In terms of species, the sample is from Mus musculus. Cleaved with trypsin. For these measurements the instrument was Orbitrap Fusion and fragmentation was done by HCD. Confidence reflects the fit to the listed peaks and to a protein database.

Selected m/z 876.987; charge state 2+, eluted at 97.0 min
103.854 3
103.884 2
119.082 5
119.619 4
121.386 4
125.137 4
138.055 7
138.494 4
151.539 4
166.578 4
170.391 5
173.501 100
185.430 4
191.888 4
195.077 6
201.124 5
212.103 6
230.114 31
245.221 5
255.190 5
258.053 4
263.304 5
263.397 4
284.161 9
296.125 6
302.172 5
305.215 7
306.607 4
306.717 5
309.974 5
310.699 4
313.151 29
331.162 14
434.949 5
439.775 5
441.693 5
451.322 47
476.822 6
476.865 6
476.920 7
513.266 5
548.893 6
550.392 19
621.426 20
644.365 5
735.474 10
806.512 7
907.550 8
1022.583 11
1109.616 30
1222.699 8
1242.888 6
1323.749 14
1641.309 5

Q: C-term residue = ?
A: Lysine [K].

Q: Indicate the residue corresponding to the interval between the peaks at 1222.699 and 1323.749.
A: Spacing 101.050 -> threonine (T), residue mass 101.048.

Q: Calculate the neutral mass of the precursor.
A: The neutral mass is 1751.959 Da, from (m/z − 1.00728) × 2.

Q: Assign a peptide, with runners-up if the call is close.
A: TQTVTISDTANAVK(+304.21), probability 99%

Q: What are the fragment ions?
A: 201.124 int. TV, 212.103 b2-H2O, 230.114 b2, 284.161 int. TVT-H2O, 302.172 int. TVT, 305.215 intact tag, 313.151 b3-H2O, 331.162 b3, 451.322 y1, 513.266 b5-H2O, 550.392 y2, 621.426 y3, 644.365 b6, 735.474 y4, 806.512 y5, 907.550 y6, 1022.583 y7, 1109.616 y8, 1222.699 y9, 1323.749 y10

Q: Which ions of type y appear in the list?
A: y1, y2, y3, y4, y5, y6, y7, y8, y9 and y10.